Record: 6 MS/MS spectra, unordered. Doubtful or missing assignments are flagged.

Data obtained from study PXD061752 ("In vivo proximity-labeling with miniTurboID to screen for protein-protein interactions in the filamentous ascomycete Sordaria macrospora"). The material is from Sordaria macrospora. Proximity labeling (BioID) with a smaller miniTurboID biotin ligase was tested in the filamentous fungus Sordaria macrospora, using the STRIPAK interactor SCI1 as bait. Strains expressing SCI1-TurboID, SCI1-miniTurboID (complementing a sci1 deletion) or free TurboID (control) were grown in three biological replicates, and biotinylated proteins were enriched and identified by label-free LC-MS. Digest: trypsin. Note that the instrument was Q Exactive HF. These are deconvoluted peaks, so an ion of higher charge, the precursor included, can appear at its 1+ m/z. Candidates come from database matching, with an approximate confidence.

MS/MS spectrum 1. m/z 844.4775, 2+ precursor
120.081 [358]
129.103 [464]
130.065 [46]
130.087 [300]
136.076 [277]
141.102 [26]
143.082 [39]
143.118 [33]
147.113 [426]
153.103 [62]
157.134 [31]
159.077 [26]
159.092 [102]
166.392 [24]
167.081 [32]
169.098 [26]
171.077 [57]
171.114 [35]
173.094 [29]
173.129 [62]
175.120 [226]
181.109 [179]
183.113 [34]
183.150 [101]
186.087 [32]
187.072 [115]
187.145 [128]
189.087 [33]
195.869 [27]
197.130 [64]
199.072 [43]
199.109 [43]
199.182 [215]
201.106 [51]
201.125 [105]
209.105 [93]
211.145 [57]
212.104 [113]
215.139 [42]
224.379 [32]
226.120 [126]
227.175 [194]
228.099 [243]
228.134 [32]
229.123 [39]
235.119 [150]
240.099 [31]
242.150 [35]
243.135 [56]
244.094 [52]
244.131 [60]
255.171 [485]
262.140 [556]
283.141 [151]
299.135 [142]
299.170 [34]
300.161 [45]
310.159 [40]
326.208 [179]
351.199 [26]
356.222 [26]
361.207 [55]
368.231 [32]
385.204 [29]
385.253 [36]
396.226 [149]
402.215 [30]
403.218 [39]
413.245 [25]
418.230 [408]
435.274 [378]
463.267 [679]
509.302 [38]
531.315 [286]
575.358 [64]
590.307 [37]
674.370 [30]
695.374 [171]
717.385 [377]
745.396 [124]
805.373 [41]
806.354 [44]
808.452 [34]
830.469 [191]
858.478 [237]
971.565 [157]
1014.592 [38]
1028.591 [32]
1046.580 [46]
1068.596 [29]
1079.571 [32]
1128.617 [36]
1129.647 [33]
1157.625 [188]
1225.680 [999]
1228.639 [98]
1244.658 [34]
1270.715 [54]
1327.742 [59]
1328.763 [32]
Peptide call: [Formyl]-LLAHPNALIGEIGVDK, fairly high, 90%
Modifications: formylation on the N-terminus
Molecular formula: C76H126N20O23
Explained intensity: 67%
Source protein: Cut9 interacting protein Scn1 (SMACR_01680, A0A8S8ZYQ2)
Location: 167-182
Neutral mass: 1686.940 Da
Explained peaks: y12 1225.680 | b4 463.267 | y2 262.140 | b2 255.171 | y1-H2O 129.103 | y1 147.113 | y4 418.230 | a4 435.274 | y7 717.385 | y1-NH3 130.087 | y5 531.315 | b8 858.478 | a2 227.175 | y8 830.469 | b11 1157.625 | b3 326.208 | int(AH-CO) 181.109 | b9 971.565 | int(PNA) 283.141 | int(HP) 235.119 | int(PNAL) 396.226 | b7 745.396 | int(GE) 187.072 | int(PN) 212.104 | int(AH) 209.105 | y2-H2O 244.131 | b13 1327.742 | int(EI) 243.135 | y3 361.207 | b12 1270.715 | int(EI-CO) 215.139 | y10 1014.592 | y11 1128.617 | int(IG) 171.114 | int(NAL) 299.170 | int(IG-CO) 143.118 | b10 1028.591 | int(NA) 186.087 | b6 674.370 | int(GE-CO) 159.077

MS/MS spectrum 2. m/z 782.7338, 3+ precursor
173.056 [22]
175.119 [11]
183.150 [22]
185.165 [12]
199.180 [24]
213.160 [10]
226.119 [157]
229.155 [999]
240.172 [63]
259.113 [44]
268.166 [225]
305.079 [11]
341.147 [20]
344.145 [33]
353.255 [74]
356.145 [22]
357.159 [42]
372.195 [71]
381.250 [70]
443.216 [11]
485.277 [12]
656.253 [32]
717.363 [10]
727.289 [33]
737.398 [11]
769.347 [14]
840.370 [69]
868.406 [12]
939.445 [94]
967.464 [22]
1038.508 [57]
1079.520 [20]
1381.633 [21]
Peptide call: APEEGGADIVVIDDPQMPGLIPL, fairly high, 90%
Modifications: none
Molecular formula: C104H168N24O35S
Explained intensity: 80%
Source protein: Glycosyl transferase family 1 domain-containing protein (SMACR_05699, A0A8S8ZNX9)
Location: 498-520
Neutral mass: 2345.180 Da
Peptide ends: one end was not made by the enzyme
Explained peaks: y2 229.155 | int(PGL) 268.166 | int(PQ) 226.119 | b10 939.445 | int(PGLI) 381.250 | b9 840.370 | b11 1038.508 | int(PQM) 357.159 | b8 727.289 | int(IDD) 344.145 | int(PEE) 356.145 | b14 1381.633 | int(DPQ) 341.147 | int(IV-CO) 185.165 | int(VIDD) 443.216 | int(IV) 213.160

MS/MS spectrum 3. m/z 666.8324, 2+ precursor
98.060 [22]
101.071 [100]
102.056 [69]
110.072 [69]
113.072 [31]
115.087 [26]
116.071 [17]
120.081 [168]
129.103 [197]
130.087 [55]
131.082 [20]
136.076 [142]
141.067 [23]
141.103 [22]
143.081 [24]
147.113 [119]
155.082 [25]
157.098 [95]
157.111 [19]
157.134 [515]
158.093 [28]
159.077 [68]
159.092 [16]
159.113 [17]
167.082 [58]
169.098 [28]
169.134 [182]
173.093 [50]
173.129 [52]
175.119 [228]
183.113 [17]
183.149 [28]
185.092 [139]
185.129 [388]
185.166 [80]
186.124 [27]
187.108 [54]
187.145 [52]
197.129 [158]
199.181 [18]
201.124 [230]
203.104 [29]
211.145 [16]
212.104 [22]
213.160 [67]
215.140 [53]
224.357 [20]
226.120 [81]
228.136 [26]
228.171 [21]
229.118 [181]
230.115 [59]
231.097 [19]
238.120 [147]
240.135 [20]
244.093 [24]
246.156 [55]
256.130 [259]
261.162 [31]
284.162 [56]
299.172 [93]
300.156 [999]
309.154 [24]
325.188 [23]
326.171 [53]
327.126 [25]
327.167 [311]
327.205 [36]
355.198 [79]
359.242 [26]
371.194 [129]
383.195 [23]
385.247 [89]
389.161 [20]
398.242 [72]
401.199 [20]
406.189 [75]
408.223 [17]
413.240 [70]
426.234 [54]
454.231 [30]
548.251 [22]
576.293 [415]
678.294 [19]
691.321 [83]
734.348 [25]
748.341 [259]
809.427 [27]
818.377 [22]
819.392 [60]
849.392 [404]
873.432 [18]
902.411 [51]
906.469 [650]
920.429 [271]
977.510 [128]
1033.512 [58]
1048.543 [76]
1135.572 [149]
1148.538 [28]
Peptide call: ALDLATGN[Deamidated]GIC[Carbamidomethyl]AR, high, 99%
Modifications: deamidation on N8 and carbamidomethylation on C11
Molecular formula: C54H93N17O20S
Explained intensity: 42%
Source protein: Methyltransferase type 11 domain-containing protein (SMACR_08982, A0A8S9A213)
Location: 61-73
Neutral mass: 1331.650 Da
Explained peaks: b3 300.156 | a2 157.134 | y5 576.293 | y8 849.392 | b2 185.129 | y9 920.429 | y7 748.341 | y1 175.119 | a4 385.247 | y6 691.321 | y3 406.189 | b4 413.240 | int(ATG) 230.115 | y10 1033.512 | y2 246.156 | y9-H2O 902.411 | y11 1148.538 | y1-NH3 158.093 | int(ATG-H2O) 212.104 | y3-NH3 389.161

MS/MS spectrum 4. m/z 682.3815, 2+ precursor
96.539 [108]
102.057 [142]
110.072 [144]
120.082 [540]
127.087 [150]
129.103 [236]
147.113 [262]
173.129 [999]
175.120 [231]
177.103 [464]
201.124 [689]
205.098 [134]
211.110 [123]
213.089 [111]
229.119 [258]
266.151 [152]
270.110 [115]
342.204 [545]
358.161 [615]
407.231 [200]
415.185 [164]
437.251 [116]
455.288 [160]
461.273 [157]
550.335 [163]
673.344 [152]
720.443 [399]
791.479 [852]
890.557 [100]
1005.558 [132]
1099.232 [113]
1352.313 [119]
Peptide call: [Formyl]-SLLLVHPDGLGSK, medium, 75%; or S[Formyl]LLLVHPDGLGSK, very low, 10%
Source protein: Pyruvate decarboxylase (SMACR_04539, A0A8S8ZR47)
Location: 530-542
Neutral mass: 1362.748 Da
Explained peaks, taking the likeliest candidate: a2 201.124 | b3 342.204 | y1 147.113 | b2 229.119 | y1-H2O 129.103 | b4 455.288 | y5 461.273 | imm H 110.072 | b2-H2O 211.110 | int(PDG) 270.110

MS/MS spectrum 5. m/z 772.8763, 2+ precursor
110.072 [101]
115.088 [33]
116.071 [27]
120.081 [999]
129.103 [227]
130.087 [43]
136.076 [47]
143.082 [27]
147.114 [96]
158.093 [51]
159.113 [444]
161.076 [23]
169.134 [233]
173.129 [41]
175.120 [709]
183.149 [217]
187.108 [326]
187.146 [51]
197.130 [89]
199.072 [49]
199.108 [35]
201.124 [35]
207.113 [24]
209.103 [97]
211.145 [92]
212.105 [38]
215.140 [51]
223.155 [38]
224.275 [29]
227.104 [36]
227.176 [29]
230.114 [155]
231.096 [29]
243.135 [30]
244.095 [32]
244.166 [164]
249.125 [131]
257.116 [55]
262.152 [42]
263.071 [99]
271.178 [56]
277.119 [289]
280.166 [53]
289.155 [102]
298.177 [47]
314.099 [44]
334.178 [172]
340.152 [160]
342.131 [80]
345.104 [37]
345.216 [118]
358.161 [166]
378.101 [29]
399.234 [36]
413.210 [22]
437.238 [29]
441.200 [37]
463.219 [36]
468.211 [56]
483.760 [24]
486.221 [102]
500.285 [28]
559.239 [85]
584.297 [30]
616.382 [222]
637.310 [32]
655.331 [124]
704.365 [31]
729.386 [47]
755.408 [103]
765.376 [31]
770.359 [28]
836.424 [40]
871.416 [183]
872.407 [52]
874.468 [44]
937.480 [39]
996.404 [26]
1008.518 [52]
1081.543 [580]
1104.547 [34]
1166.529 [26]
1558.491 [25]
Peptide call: SVFEPITDANSAHR at M+1, high, 99%
Modifications: none
Molecular formula: C66H102N20O23
Explained intensity: 54%
Source protein: SWR1-complex protein 5 (SMACR_05326, A0A8S8ZWI2)
Location: 248-261
Neutral mass: 1543.738 Da (M+1 peak)
Explained peaks: imm F 120.081 | y1 175.120 | y10 1081.543 | a2 159.113 | b2 187.108 | int(FE) 277.119 | int(PI-CO) 183.149 | b3 334.178 | int(FE-CO) 249.125 | y6 655.331 | imm H 110.072 | int(AH) 209.103 | int(PI) 211.145 | int(IT-H2O) 197.130 | int(IT) 215.140 | y1-NH3 158.093 | int(IT-CO) 187.146 | b4 463.219 | int(EP) 227.104 | int(EP-CO) 199.108 | y5 584.297 | y7 770.359

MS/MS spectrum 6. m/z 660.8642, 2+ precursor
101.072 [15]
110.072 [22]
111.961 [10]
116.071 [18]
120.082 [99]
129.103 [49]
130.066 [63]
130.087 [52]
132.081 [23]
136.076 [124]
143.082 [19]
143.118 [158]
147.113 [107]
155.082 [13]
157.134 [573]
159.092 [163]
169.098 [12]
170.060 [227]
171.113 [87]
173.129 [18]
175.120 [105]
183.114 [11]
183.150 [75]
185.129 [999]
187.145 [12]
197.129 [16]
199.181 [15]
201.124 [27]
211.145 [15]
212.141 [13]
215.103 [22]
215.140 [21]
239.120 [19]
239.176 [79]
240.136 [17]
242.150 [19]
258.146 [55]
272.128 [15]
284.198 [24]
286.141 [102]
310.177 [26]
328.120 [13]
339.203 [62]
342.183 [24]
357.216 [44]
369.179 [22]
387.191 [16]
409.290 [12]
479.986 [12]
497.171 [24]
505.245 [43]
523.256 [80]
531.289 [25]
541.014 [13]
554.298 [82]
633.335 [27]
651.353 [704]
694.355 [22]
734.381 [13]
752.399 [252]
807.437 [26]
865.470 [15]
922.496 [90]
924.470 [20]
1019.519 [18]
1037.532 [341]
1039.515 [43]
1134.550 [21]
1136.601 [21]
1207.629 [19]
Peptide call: IAVN[Deamidated]GITPPFYK, high, 99%
Modifications: deamidation on N4
Molecular formula: C64H97N13O17
Explained intensity: 71%
Source protein: Peptidase A1 domain-containing protein (SMACR_03712, A0A8S8ZYK3)
Location: 199-210
Neutral mass: 1319.714 Da
Explained peaks: b2 185.129 | y5 651.353 | a2 157.134 | y9 1037.532 | y6 752.399 | int(AV-CO) 143.118 | imm Y 136.076 | y1 147.113 | int(AVN[Deamidated]) 286.141 | imm F 120.082 | int(AV) 171.113 | y4 554.298 | y1-NH3 130.087 | y1-H2O 129.103 | int(PPFY) 505.245 | y2 310.177 | b3 284.198 | int(PPF) 342.183 | int(VN[Deamidated]) 215.103 | int(IT) 215.140 | y10 1136.601 | y11 1207.629 | y9-H2O 1019.519 | int(N[Deamidated]GIT) 387.191 | int(IT-H2O) 197.129 | int(IT-CO) 187.145